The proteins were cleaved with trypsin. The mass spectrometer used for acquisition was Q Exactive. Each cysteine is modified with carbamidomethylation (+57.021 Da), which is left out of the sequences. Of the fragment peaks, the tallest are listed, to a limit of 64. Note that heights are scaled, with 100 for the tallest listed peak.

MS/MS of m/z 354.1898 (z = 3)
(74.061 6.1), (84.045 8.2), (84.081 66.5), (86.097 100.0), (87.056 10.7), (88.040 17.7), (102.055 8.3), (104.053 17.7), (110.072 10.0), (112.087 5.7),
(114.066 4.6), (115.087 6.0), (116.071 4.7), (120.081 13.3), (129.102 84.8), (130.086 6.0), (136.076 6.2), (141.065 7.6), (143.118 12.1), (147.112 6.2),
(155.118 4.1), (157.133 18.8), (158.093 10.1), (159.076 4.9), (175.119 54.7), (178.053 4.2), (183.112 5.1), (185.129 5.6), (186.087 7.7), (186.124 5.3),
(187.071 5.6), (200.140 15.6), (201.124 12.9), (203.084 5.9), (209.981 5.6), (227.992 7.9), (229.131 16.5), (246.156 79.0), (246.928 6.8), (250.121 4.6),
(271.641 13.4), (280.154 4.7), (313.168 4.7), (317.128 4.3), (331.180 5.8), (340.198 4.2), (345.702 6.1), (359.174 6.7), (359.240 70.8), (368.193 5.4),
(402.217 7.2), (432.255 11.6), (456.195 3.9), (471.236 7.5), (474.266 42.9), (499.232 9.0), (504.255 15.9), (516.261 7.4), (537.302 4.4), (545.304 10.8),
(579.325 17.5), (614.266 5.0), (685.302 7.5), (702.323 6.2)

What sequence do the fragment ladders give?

The neutral mass is 1059.548 Da for the 3+ precursor at m/z 354.1898.

y ladder from the C-terminus, baseline water + proton = 19.018:
y1 175.119: +156.101 = R
y2 246.156: +71.037 = A
y3 359.240: +113.084 = L/I
y4 474.266: +115.026 = D
y5 545.304: +71.038 = A
Taking the last y ion from MH+ leaves 515.25 = a stretch that the mass alone does not identify

We read the b series from the N-terminus, starting from a proton (1.007):
b2 200.140: +199.133 = a gap, perhaps A + K
b3 331.180: +131.040 = M
b4 402.217: +71.037 = A
b5 516.261: +114.044 = N
b(n) 702.323: +186.062 = a gap, perhaps W, or A + D, or E + G
The gap from the last b ion to the whole peptide (MH+, less water) is 340.22, which corresponds to a stretch that the mass alone does not identify

Together the steps give <gap 199.133>MANADLAR, with each open stretch written as its mass. L is written for L/I.

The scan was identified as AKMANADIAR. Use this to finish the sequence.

- AK: calculated 199.132, observed 199.133
The peptide's calculated mass is 1059.550 Da.

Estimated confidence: 99%
Interpreted peaks: y1 +R 175.119; y2 +A 246.156; y3 +I 359.240; y4 +D 474.266; y5 +A 545.304; b2 +AK 200.140; b3 +M 331.180; b4 +A 402.217; b5 +N 516.261; b7 +AD 702.323; y1-NH3 158.093; y2-NH3 229.131; b2-NH3 183.112; b3-H2O 313.168; b5-NH3 499.232; b5-NH3++ 250.121; b7-NH3 685.302; internal IA-CO 157.133; internal AD-CO 159.076; internal IA 185.129; internal AN 186.087; internal AD 187.071; internal MA 203.084; internal MAN 317.128; immonium K-NH3 84.081; immonium L/I 86.097; immonium N 87.056; immonium D 88.040; immonium M 104.053; immonium R-NH3 112.087